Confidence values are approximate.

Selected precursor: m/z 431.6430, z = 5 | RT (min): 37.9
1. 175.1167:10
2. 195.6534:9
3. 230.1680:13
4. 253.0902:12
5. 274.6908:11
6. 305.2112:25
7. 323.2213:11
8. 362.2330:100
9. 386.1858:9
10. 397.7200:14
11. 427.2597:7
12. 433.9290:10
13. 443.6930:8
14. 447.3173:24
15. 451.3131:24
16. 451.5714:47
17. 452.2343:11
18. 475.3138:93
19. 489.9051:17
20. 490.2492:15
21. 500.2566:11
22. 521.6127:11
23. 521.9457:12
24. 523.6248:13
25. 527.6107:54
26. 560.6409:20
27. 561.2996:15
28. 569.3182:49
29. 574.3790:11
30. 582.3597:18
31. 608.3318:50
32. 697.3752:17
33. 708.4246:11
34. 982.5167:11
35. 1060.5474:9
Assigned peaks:
- 451.31: y(1) +K(tmtpro)
- 582.36: y(2) +M
- 697.38: y(3) +D
- 397.72: y(4)++ +P
- 608.33: y(8)++
- 451.57: y(9)+++ +H
- 527.61: y(11)+++ +LD
- 560.64: y(12)+++ +V
- 362.23: b(1) +(tmtpro)-G
- 475.31: b(2) +L
- 574.38: b(3) +V
- 447.32: a(2)
- 253.09: int. DH
- 305.21: tag ion
Likeliest peptide: (tmtpro)-GLVLDHGARHPDMK(tmtpro) - secure, 99%
Error: -11.1 ppm; Bond coverage: 9 of 13; Measured neutral mass: 2153.179 Da; Order not fixed by the main ion series: L4-D5, G7-H10

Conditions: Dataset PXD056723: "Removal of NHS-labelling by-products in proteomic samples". The study's record names Homo sapiens and Bos taurus. The study develops a post-labelling treatment to reverse over-labelling of serine, threonine and tyrosine residues by NHS-ester isobaric (TMT) reagents, aiming to improve identification and quantitation. A BSA/casein digest was treated with methanol, ammonium hydroxide, hydroxylamine or methylamine, and TMTpro-labelled Expi293 human cell peptides were quenched with Tris, hydroxylamine or methylamine, then pooled and phospho-enriched to test compatibility with phosphopeptides. The sample: strain: Expi293; material: cell line tryptic peptides; treatment: Tris quench. Proteolytic enzyme: trypsin. Spectra from Orbitrap Ascend, fragmentation method HCD.